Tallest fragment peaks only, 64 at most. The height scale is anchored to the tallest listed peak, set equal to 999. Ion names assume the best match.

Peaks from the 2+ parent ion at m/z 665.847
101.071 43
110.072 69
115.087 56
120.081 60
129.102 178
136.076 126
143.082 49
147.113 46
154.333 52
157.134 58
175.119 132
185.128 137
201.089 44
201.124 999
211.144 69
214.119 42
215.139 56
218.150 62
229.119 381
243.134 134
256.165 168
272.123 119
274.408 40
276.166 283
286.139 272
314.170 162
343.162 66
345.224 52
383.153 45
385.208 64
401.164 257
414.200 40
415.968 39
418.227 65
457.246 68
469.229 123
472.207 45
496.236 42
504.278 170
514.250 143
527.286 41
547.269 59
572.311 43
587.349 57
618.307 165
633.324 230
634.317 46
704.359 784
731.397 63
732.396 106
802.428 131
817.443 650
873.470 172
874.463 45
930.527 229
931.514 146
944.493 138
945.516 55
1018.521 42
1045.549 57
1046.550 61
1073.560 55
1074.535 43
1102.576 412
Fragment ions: y1 +R at 175.119 | y2 +T at 276.166 | y4 +VE at 504.278 | y5 +E at 633.324 | y6 +A at 704.359 | y7 +L at 817.443 | y8 +L at 930.527 | y9 +D at 1045.549 | y10 +G at 1102.576 | b2 +DL at 229.119 | b3 +G at 286.139 | b4 +D at 401.164 | b5 +L at 514.250 | b4-H2O at 383.153 | b5-H2O at 496.236 | a2 at 201.124 | LA-CO internal at 157.134 | LA internal at 185.128 | AE internal at 201.089 | LAE internal at 314.170 | y9+i at 1046.550
Rank 1: DLGDLLAEVETR, probability 0.99
Modified residues: none; Molecular formula: C56H95N15O22; Intensity explained: 62%; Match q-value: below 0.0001; Stretches of unproven order: D1-L2, V9-E10
Looks chimeric with: AALEAAAIAEAEAK, charge 2, m/z 664.85; its peaks: b2 at 143.082 | y1 at 147.113 | y2 at 218.150 | b3 at 256.165 | b4 at 385.208 | y4 at 418.227 | b6 at 527.286 | y5 at 547.269 | y6 at 618.307 | y7 at 731.397 | y8 at 802.428 | y9 at 873.470

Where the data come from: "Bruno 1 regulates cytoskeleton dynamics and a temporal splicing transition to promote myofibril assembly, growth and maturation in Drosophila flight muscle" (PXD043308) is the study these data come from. The sample under study is from Drosophila melanogaster. Sample details: material: flight muscle. Digest: trypsin. For these measurements the instrument was Q Exactive HF and fragmentation was done by HCD.